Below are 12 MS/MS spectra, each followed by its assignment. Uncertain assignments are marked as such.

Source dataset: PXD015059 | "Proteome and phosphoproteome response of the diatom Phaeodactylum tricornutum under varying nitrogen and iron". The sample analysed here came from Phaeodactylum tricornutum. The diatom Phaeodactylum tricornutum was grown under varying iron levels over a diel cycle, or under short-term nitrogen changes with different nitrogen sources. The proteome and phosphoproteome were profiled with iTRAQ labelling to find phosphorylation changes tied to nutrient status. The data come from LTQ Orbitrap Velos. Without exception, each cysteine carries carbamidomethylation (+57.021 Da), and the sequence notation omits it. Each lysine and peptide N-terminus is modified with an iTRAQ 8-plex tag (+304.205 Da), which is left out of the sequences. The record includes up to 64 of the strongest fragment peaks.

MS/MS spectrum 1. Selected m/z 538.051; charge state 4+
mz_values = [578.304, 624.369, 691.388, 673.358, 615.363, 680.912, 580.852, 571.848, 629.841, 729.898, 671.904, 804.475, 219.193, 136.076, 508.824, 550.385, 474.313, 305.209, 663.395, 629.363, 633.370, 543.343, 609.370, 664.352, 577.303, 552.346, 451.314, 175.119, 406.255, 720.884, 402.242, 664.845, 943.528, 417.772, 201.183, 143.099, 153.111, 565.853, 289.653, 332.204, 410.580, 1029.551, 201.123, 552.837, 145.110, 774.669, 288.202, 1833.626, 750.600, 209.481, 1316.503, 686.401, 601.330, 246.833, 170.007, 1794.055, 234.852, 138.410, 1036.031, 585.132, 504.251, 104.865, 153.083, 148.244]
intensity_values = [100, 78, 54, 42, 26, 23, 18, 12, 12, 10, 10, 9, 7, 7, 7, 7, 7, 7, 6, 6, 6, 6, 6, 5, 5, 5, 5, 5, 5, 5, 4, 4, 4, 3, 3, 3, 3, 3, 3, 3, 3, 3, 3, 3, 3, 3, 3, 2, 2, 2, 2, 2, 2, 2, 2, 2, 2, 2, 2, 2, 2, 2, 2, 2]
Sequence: TGDILSGSS[Phospho]LKNIR (90%); else TGDILSGS[Phospho]SLKNIR (10%)
The fragments leave the site open.
Fragment annotation under the best match:
578.304  b3
624.369  y9-H3PO4++
691.388  b4
673.358  y9++
680.912  y10-H3PO4++
580.852  y8-H3PO4++
629.841  y8++
729.898  y10++
804.475  b5
508.824  y6-H3PO4++
474.313  y5++
305.209  whole tag
663.395  a4
664.352  y9-H2O++
552.346  y7-H3PO4++
175.119  y1
406.255  b1
720.884  y10-H2O++
402.242  y3
664.845  y9-NH3++
417.772  y4++
201.123  internal-LS
288.202  y2
601.330  y7++

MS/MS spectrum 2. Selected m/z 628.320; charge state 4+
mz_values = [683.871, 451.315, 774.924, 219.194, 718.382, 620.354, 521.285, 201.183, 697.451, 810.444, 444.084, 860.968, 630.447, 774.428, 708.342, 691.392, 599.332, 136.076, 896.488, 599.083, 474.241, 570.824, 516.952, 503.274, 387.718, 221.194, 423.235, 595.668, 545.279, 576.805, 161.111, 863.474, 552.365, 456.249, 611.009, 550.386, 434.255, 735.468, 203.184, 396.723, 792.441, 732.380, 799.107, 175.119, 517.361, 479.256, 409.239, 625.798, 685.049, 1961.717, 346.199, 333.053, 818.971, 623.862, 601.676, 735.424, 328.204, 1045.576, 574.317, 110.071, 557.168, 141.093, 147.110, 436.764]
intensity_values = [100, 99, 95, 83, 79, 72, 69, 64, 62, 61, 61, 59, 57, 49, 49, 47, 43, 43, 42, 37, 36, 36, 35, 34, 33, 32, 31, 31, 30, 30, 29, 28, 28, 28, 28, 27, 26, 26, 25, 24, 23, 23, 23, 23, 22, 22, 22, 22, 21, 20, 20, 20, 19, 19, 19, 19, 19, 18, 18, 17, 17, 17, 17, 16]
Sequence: unidentified

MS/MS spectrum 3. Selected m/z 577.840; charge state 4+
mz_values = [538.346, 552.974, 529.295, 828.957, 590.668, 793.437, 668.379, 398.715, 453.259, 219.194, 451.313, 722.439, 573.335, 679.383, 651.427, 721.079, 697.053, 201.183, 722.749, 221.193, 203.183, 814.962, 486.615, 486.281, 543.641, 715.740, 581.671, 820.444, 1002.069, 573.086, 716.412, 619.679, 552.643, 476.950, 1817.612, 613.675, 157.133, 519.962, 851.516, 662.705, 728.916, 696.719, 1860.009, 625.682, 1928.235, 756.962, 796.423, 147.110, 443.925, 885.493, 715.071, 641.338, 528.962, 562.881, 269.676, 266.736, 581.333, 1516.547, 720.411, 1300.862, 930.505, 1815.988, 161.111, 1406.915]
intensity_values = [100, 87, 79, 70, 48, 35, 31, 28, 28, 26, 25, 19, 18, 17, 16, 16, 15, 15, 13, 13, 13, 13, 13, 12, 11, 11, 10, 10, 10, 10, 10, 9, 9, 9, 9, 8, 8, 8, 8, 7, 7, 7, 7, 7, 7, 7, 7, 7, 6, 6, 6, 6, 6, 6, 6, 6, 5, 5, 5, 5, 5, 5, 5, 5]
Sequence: no confident match

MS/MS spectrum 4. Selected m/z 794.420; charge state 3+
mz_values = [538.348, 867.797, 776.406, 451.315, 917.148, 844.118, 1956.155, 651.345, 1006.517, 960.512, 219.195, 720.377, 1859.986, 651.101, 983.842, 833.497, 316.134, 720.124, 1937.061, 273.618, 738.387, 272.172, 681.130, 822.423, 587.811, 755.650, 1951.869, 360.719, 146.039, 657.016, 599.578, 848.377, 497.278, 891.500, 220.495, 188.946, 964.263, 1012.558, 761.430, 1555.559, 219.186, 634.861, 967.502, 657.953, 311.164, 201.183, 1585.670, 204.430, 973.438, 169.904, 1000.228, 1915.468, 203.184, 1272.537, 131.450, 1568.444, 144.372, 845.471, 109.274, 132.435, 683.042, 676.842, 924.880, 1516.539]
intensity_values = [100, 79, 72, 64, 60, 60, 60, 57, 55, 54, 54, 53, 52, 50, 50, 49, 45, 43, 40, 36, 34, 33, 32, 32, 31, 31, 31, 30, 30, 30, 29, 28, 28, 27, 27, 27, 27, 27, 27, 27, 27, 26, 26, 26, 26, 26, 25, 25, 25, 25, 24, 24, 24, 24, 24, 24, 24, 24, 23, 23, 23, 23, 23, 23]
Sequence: unassigned

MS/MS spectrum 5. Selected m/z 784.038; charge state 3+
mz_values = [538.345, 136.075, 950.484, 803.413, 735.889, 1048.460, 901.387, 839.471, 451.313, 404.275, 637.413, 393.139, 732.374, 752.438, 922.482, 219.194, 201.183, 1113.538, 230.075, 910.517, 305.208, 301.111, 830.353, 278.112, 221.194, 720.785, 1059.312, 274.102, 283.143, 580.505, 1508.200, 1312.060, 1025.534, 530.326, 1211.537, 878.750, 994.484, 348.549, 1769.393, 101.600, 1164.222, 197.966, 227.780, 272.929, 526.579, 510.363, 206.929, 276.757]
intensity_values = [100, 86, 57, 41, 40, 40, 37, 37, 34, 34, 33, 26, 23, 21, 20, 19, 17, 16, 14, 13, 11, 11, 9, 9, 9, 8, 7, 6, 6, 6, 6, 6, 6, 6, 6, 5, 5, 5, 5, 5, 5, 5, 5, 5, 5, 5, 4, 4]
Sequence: unassigned

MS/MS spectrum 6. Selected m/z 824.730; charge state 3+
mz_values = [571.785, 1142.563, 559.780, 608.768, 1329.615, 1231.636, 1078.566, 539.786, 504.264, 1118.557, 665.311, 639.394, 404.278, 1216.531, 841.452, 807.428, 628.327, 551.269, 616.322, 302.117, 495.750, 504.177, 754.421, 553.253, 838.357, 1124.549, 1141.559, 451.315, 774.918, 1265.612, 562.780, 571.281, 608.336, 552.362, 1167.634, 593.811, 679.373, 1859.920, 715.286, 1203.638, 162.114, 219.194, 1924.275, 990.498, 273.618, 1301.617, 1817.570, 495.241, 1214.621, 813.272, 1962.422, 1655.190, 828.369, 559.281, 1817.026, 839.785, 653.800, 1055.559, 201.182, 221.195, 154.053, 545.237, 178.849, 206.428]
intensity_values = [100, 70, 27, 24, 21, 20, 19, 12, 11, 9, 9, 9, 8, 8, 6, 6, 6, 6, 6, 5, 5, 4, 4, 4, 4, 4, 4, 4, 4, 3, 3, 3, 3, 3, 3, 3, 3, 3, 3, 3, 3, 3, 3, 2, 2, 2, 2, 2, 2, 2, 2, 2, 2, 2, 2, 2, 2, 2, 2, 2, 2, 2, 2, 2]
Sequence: VGM[Oxidation]AQS[Phospho]NQIPGM[Oxidation]SDSTK selected as M+1 (99%)
Fragment annotation:
571.785  y8++
1142.563  y8
1329.615  b9
1231.636  b9-H3PO4
1078.566  y8-CH4SO
539.786  y8-CH4SO++
1118.557  b8-H3PO4
639.394  y3
404.278  b1
1216.531  b8
841.452  y5
807.428  b5
628.327  y9++
302.117  internal-PGM[Oxidation]
504.177  internal-PGM[Oxidation]SD
754.421  y4
1124.549  y8-H2O
451.315  y1
1265.612  b9-CH4SO
562.780  y8-H2O++
608.336  b3
552.362  y2
679.373  b4
990.498  b7-H3PO4
1301.617  a9

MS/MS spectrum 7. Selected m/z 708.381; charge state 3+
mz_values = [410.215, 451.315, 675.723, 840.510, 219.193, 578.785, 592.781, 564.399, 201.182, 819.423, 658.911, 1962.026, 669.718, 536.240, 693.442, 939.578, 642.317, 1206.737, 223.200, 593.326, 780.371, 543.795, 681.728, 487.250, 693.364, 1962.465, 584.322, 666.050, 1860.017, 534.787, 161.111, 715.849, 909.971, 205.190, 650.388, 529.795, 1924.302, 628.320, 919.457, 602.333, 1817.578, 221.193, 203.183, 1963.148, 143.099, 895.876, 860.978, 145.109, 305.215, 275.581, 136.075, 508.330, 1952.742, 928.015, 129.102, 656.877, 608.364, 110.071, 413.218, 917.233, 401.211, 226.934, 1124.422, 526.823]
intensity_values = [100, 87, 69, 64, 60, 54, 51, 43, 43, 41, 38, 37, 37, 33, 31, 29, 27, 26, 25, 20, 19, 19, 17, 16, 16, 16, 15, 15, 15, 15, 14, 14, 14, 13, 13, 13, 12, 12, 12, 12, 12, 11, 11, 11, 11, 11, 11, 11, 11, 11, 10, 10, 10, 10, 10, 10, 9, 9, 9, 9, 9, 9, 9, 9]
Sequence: DRSSS[Phospho]PGLVFEIK (80%); else DRSS[Phospho]SPGLVFEIK (15%)
The fragments leave the site open.
Fragment annotation under the best match:
410.215  b5-H3PO4++
451.315  y1
675.723  precursor-H3PO4+++
840.510  y4
592.781  b8++
564.399  y2
819.423  b5-H3PO4
536.240  b7++
693.442  y3
939.578  y5
642.317  b9++
1206.737  y8
593.326  b9-H3PO4++
780.371  b11++
543.795  b8-H3PO4++
487.250  b7-H3PO4++
715.849  b10++
305.215  whole tag

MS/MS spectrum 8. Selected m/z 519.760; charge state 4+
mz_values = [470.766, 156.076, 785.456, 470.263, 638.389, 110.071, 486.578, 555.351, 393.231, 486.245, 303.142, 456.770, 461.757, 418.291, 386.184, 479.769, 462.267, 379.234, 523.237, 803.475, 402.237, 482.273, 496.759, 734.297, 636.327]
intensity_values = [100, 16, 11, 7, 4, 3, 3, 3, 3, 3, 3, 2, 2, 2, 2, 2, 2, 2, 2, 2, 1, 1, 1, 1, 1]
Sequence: no reliable match

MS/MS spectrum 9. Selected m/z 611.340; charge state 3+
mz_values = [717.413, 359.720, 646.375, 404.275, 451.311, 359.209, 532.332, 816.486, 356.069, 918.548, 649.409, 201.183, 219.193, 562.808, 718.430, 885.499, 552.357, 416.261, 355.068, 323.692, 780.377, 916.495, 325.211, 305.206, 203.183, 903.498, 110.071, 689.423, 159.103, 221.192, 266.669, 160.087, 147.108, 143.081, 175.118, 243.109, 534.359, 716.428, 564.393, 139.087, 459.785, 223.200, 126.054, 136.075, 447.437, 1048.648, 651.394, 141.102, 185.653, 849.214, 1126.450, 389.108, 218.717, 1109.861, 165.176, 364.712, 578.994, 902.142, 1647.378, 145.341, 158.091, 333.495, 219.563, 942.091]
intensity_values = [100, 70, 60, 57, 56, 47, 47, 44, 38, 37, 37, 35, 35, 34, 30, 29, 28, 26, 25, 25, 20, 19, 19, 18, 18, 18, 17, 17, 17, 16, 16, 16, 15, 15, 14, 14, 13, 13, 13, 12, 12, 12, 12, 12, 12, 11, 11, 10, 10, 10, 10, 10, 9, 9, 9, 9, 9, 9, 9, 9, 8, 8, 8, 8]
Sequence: VQNAVSIS[Phospho]PTK (99%)
Fragment annotation:
717.413  b4
359.720  y4-H3PO4++
646.375  b3
404.275  b1
451.311  y1
532.332  b2
816.486  b5
918.548  y6-H3PO4
649.409  y3
718.430  y4-H3PO4
885.499  b6-H2O
552.357  y2
416.261  y5-H3PO4++
916.495  precursor++
325.211  y3++
305.206  whole tag
903.498  b6
689.423  a4
243.109  internal-QN

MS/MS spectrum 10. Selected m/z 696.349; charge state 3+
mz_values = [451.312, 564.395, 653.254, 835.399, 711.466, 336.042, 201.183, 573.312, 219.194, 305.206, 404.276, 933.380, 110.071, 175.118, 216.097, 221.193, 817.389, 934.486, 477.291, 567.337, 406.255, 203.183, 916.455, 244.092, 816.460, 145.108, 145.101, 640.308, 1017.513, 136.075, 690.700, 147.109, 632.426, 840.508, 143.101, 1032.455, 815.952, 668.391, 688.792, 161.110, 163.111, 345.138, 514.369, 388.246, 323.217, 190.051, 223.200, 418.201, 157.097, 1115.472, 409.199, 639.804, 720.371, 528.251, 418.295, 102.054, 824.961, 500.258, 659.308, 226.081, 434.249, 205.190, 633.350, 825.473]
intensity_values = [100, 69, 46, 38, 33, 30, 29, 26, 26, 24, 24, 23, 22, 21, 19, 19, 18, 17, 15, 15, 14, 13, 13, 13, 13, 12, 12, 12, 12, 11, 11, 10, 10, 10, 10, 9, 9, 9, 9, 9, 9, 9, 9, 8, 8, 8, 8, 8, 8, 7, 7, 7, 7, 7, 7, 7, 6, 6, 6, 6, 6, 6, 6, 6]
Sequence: TAS[Phospho]SSDVTNEFLK (40%); else TASS[Phospho]SDVTNEFLK (35%); else TASSS[Phospho]DVTNEFLK (20%)
The fragments leave the site open.
Fragment annotation under the best match:
451.312  y1
564.395  y2
835.399  b6-H3PO4
711.466  y3
305.206  whole tag
933.380  b6
934.486  b7-H3PO4
477.291  b2
406.255  b1
840.508  y4
1032.455  b7
345.138  internal-TNE
1115.472  b8-H2O
720.371  b5-H3PO4
102.054  imm(E)
633.350  b4-H3PO4

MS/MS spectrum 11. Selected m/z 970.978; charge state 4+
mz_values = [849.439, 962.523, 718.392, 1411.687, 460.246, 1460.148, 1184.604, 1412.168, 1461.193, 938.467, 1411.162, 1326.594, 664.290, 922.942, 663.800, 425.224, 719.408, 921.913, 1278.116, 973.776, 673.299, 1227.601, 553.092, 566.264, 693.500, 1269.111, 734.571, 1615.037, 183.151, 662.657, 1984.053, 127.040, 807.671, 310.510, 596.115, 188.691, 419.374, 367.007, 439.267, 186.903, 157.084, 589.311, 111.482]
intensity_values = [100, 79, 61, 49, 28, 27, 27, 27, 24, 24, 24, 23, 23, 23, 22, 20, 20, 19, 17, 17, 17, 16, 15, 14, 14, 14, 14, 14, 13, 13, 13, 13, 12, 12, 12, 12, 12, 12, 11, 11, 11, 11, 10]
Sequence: not identified

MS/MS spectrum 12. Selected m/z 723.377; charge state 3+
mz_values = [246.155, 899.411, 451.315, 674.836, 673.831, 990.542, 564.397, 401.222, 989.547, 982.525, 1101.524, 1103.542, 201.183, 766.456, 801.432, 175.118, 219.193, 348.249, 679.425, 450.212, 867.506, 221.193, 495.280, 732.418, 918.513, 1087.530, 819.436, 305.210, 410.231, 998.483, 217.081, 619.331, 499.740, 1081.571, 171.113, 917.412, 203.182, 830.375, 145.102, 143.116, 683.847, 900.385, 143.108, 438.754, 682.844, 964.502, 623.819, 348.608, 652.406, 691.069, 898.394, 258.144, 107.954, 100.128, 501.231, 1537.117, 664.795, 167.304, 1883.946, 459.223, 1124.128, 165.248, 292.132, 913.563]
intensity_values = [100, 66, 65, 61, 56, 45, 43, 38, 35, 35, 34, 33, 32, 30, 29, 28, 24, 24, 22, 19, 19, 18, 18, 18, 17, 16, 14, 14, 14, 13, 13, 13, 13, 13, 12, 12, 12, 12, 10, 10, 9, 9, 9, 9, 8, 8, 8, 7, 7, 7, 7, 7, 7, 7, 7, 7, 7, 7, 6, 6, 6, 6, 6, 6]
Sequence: SAS[Phospho]SLSVAVDTSDIK (45%); else SASS[Phospho]LSVAVDTSDIK (40%); else S[Phospho]ASSLSVAVDTSDIK (10%)
The fragments leave the site open.
Fragment annotation under the best match:
899.411  b6-H2O
451.315  y1
564.397  y2
989.547  b8-H3PO4
982.525  y6
766.456  y4
679.425  y3
867.506  y5
732.418  b5-H3PO4
918.513  b7-H3PO4
1087.530  b8
819.436  b6-H3PO4
305.210  whole tag
998.483  b7-H2O
619.331  b4-H3PO4
1081.571  y7
917.412  b6
830.375  b5
964.502  y6-H2O
258.144  internal-SVA